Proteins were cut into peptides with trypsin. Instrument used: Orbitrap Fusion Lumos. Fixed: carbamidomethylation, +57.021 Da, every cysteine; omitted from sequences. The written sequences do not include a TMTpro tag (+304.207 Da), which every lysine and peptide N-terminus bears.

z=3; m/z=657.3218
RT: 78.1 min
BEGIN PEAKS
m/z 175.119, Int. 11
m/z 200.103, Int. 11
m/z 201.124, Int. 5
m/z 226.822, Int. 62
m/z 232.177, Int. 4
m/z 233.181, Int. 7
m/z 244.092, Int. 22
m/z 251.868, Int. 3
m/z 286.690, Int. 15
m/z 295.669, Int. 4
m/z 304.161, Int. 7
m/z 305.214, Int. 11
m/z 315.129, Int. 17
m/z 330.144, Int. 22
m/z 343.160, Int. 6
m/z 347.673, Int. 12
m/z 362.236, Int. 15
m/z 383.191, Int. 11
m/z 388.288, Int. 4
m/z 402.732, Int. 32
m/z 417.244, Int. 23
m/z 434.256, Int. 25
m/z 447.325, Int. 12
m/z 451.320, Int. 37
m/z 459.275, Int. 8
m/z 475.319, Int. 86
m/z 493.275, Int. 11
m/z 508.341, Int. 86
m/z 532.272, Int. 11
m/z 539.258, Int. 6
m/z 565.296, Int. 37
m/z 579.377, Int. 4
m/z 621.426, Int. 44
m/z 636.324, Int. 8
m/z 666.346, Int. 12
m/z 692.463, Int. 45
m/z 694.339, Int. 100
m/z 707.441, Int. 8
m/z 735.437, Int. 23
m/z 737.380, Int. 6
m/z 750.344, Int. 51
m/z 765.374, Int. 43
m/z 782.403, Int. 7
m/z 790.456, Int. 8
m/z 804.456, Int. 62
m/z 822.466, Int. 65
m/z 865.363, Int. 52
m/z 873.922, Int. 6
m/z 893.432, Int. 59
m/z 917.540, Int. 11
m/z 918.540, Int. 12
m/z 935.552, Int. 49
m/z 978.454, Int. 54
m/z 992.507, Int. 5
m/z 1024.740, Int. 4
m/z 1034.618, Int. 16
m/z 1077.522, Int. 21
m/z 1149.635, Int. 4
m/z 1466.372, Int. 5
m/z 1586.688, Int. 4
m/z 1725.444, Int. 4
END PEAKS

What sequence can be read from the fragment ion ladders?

Precursor record: m/z 657.3218 | charge 3+ | neutral mass 1968.944 Da.

y series (read from the C-terminus; start 19.018, water plus a proton):
y1 175.119: +156.101 = R
y2 304.161: +129.042 = E
y3 417.244: +113.083 = L/I
y4 532.272: +115.028 = D
y6 750.344: +218.072 = a gap that could be A + M(+15.99), or M + S
y7 865.363: +115.019 = D
y8 978.454: +113.091 = L/I
y9 1077.522: +99.068 = V
Step from the final y ion to the whole peptide (MH+): 892.43 = a stretch of undetermined residues

b series, read from the N-terminus, starting from a proton (1.007):
b1 434.256: +433.249 = E with the terminal +304.21
b2 565.296: +131.040 = M
b3 694.339: +129.043 = E
b4 765.374: +71.035 = A
b5 893.432: +128.058 = Q
b6 992.507: +99.075 = V

Result: EMEAQVLD[218.072]DLER, incomplete where a mass is shown. Read L as L or I.

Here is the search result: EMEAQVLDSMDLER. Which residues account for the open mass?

SM accounts for the 218.072 gap (calc. 218.073).
Whole peptide: calculated 1968.946 Da, measured 1968.944.

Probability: 99%
Annotated peaks:
175.12	y1+
304.16	y2+
305.21	intact tag
417.24	y3+
434.26	b1+
532.27	y4+
565.30	b2+
666.35	a3+
694.34	b3+
737.38	a4+
750.34	y6+
765.37	b4+
865.36	y7+
893.43	b5+
978.45	y8+
992.51	b6+
1077.52	y9+